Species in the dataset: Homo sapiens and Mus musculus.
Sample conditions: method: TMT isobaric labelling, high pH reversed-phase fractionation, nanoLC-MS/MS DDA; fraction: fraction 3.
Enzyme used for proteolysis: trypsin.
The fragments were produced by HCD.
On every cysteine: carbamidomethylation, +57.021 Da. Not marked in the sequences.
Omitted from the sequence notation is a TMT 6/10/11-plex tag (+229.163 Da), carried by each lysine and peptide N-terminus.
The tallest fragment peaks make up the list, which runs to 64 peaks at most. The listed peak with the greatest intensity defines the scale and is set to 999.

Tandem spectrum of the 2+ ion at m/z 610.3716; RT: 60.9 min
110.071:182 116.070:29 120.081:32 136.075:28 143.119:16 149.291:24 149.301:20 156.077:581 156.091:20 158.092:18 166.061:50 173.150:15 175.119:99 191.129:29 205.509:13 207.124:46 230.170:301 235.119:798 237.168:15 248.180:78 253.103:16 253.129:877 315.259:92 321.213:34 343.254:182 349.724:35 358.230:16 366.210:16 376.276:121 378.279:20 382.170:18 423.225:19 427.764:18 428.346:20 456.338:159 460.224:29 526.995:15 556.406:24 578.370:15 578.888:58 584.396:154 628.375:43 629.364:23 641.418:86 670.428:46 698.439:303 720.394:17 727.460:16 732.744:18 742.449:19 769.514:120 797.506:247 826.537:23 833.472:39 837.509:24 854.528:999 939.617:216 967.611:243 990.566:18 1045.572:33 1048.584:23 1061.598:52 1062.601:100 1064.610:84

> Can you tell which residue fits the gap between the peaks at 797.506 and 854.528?
The two peaks differ by 57.022; this matches glycine (G), residue mass 57.021.

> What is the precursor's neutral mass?
Taking the proton mass 1.00728 off the m/z and then multiplying by 2 gives 1218.729 Da.

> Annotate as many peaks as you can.
y1 +H = 156.077, y2 +P = 253.129, y3 +I = 366.210, b1 +I = 343.254, b2 +L = 456.338, b3 +Q = 584.396, b4 +G = 641.418, b5 +G = 698.439, b6 +V = 797.506, b7 +G = 854.528, b8 +I = 967.611, y2-H2O = 235.119, b7-NH3 = 837.509, a1 = 315.259, a2 = 428.346, a3 = 556.406, a6 = 769.514, a7 = 826.537, a8 = 939.617, imm H = 110.071, tag ion = 230.170

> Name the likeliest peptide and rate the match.
ILQGGVGIPH - almost certain, 99%

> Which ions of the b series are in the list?
b1, b2, b3, b4, b5, b6, b7 and b8.

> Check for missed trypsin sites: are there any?
No missed sites.

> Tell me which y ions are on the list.
y1, y2 and y3.